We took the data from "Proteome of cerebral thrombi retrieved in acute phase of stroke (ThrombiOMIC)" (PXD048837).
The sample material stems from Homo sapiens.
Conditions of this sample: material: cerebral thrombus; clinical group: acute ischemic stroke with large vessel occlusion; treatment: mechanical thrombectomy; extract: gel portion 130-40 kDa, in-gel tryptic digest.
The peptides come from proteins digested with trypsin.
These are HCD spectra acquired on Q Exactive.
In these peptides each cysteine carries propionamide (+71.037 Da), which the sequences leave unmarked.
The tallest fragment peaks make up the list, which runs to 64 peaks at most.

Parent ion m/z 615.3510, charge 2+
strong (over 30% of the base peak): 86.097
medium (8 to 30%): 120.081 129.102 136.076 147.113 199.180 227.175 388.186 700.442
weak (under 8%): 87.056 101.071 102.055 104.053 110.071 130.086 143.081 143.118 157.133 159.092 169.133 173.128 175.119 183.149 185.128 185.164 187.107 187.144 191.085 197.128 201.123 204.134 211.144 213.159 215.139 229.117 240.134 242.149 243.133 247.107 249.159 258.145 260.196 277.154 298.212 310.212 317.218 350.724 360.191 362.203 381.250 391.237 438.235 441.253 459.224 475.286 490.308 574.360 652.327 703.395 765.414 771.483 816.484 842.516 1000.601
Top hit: [Gln->pyro-Glu]-QYLAAPLVMLK 0.99
Theoretical neutral mass: 1228.6890 Da | Error: -1.2 ppm | Explained intensity: 65% | Bonds covered: 7 of 10 | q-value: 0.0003 | Protein match: Polyunsaturated fatty acid lipoxygenase ALOX12 (ALOX12, P18054) | Location: 294-304 | Protein's organism: Homo sapiens | Order not fixed by the main ion series: Q1-L3, P6-L7
Assignments: 86.097 imm L/I, 388.186 b3, 136.076 imm Y, 700.442 y6, 129.102 y1-H2O, 147.113 y1, 310.212 internal PLV, 185.128 internal LA, 211.144 internal PL, 249.159 internal YL-CO, 391.237 y3, 157.133 internal LA-CO, 143.081 internal AA, 459.224 b4, 101.071 imm Q, 360.191 a3, 130.086 y1-NH3, 771.483 y7, 260.196 y2, 183.149 internal PL-CO, 441.253 internal PLVM, 104.053 imm M, 277.154 internal YL, 842.516 y8, 247.107 a2, 185.164 internal LV-CO, 240.134 internal AAP, 350.724 y6²⁺, 490.308 y4, 213.159 internal LV, 381.250 internal APLV
Apparently also in the isolation window: LIALLEVLSQK (2+), giving 227.175 b2, 298.212 b3, 362.203 y3, 475.286 y4, 574.360 y5, 703.395 y6, 816.484 y7, 1000.601 y9